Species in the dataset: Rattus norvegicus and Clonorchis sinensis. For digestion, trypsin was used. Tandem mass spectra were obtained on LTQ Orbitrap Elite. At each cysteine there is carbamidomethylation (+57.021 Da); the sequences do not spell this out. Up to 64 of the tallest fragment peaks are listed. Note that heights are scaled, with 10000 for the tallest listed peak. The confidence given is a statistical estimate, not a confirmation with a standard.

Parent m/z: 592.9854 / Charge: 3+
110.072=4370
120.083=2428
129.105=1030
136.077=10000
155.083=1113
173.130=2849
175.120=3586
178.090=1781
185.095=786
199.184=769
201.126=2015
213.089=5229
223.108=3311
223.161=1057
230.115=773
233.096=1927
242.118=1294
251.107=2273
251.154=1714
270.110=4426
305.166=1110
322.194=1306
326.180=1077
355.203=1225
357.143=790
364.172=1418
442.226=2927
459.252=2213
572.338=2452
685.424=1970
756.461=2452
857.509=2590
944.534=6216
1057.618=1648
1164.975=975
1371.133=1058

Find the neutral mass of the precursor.
First m/z − 1.00728, then × 3: 1775.934 Da.

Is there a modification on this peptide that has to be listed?
Modifications to report: none.

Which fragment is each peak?
- 175.120: y1
- 322.194: y2
- 459.252: y3
- 572.338: y4
- 685.424: y5
- 756.461: y6
- 857.509: y7
- 944.534: y8
- 1057.618: y9
- 251.107: b2
- 305.166: y2-NH3
- 442.226: y3-NH3
- 233.096: b2-H2O
- 223.108: a2
- 155.083: internal GP
- 173.130: internal SL-CO
- 185.095: internal PD-CO
- 201.126: internal SL
- 213.089: internal PD
- 242.118: internal SGP
- 251.154: internal IH
- 270.110: internal GPD
- 355.203: internal LSGP
- 357.143: internal SGPD
- 110.072: immonium H
- 120.083: immonium F
- 136.077: immonium Y

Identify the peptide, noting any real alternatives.
YSLSGPDLSTALIHFR
Reliability: high
Alternatives: none close